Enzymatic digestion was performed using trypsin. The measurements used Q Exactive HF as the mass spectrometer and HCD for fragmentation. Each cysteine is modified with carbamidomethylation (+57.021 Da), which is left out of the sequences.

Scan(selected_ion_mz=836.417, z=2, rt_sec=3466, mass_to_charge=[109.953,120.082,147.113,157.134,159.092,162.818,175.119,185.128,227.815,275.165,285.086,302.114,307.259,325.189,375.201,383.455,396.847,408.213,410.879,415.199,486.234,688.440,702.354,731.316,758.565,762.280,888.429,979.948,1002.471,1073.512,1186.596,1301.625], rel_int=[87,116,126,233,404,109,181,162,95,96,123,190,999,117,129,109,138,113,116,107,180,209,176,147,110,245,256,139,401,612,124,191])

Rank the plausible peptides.
  AIWDIANWNNVAER 0.99

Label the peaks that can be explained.
157.134,a2
159.092,Imm-W
175.119,y1
185.128,b2
302.114,WD internal
375.201,y3
415.199,IWD internal
486.234,b4
702.354,y6
888.429,y7
1002.471,y8
1073.512,y9
1186.596,y10
1301.625,y11

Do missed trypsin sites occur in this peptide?
Missed cleavages: none.

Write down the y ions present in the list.
y1, y3, y6, y7, y8, y9, y10 and y11.

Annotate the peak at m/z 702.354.
The peak at m/z 702.354 belongs to y6, i.e. the last 6 residues (NNVAER), charge 1+.

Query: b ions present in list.
b2 and b4.